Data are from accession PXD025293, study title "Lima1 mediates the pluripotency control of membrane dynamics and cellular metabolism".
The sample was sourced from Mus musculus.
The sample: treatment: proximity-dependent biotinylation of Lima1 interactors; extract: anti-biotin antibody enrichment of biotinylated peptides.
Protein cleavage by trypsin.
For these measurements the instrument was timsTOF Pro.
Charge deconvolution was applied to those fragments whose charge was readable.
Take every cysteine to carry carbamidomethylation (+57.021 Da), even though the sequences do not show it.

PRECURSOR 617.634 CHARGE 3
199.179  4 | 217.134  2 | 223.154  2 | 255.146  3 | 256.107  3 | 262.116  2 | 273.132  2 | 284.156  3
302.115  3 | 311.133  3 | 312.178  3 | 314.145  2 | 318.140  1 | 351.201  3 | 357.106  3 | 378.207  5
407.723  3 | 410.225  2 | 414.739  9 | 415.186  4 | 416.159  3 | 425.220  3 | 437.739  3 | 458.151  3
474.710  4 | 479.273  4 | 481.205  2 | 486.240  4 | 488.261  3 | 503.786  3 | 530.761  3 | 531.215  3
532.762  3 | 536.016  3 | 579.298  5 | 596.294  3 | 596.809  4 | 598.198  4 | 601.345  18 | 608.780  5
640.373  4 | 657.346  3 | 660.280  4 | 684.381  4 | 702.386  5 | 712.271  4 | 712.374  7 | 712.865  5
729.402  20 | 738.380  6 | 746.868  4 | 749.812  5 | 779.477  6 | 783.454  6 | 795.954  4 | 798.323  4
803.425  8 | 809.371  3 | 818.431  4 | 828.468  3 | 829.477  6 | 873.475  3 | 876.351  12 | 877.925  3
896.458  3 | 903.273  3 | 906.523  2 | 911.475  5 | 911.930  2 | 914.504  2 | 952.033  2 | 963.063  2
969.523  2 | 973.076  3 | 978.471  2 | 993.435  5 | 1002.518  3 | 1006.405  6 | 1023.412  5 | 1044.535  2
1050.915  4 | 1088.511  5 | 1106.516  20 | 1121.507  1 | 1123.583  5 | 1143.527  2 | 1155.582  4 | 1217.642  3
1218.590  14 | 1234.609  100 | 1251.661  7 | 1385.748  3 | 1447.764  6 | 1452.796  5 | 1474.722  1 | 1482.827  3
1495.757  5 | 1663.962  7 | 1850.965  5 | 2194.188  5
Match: PFNWDSEFVQLHFGK 99%
Molecular formula: C89H119N21O23
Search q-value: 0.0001
Protein match: Electrogenic aspartate/glutamate antiporter SLC25A13, mitochondrial (Slc25a13, Q9QXX4)
Protein positions: 126-140
Organism: Mus musculus
Observed mass: 1849.880 Da
Peptide ends: one end was not made by the enzyme
Residues the ladder does not order: P1-N3, W4-D5, S6-E7, F13-K15
Peak assignments: 217.134 is a2, 351.201 is y3, 414.739 is y7 2+, 488.261 is y4, 601.345 is y5, 660.280 is b5, 712.374 is y6-NH3, 729.402 is y6, 746.868 is y12 2+, 828.468 is y7, 876.351 is b7, 1006.405 is b8-NH3, 1023.412 is b8, 1474.722 is y12-H2O